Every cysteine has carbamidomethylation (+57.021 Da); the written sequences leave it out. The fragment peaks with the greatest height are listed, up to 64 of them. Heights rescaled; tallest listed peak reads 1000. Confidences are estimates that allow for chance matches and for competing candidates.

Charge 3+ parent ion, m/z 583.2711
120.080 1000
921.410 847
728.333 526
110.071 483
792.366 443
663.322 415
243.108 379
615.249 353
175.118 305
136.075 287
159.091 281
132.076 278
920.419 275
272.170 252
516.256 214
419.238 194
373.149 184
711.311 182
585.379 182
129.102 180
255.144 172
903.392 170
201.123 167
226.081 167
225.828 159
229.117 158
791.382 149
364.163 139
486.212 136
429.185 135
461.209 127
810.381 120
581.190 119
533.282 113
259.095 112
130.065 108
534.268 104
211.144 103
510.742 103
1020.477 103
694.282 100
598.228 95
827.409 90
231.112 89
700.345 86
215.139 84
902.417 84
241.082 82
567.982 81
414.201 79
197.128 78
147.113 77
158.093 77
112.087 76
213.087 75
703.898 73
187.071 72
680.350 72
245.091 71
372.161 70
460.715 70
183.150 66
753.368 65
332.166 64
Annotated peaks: no assignments
First choice: not identified

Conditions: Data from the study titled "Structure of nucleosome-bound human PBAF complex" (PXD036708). Organism(s): Homo sapiens. Conditions of this sample: strain: Expi293F; material: purified recombinant PBAF complex bound to acetylated nucleosome; treatment: DSS cross-linking with ADP-BeF3. Protease for the digest: trypsin. Instrument: Q Exactive; fragmentation: HCD.